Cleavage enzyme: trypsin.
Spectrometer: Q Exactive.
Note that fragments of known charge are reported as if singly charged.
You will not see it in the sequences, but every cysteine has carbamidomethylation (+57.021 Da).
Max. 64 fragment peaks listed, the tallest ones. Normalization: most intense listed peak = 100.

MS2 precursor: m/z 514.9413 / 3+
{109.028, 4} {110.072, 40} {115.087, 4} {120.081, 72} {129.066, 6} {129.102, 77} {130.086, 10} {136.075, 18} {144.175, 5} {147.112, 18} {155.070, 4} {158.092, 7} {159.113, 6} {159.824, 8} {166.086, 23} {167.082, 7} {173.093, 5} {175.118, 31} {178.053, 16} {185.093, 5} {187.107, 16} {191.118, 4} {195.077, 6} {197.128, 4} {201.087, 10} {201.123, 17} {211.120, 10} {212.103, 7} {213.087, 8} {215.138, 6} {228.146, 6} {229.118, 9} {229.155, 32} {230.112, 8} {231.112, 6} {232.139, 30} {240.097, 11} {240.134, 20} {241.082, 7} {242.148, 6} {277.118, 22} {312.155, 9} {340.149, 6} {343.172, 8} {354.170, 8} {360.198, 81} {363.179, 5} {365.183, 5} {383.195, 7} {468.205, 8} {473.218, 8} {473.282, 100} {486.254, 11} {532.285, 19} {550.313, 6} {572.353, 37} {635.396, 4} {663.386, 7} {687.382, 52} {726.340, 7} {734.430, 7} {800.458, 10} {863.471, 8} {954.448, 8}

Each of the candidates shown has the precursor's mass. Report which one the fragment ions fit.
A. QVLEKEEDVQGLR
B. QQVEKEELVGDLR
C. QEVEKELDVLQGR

Answer: C

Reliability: near certain, 99%
Fragment assignments:
473.28 → y4
360.20 → y3
687.38 → y6
572.35 → y5
175.12 → y1
232.14 → y2
201.12 → internal EV-CO
486.25 → internal EVEK
240.10 → b2-H2O
800.46 → y7
229.12 → internal EV
230.11 → a2
343.17 → y3-NH3
468.21 → b4-H2O
954.45 → b8-NH3
158.09 → y1-NH3
241.08 → b2-NH3
242.15 → internal LQ
340.15 → b3-NH3
363.18 → b6-H2O 2+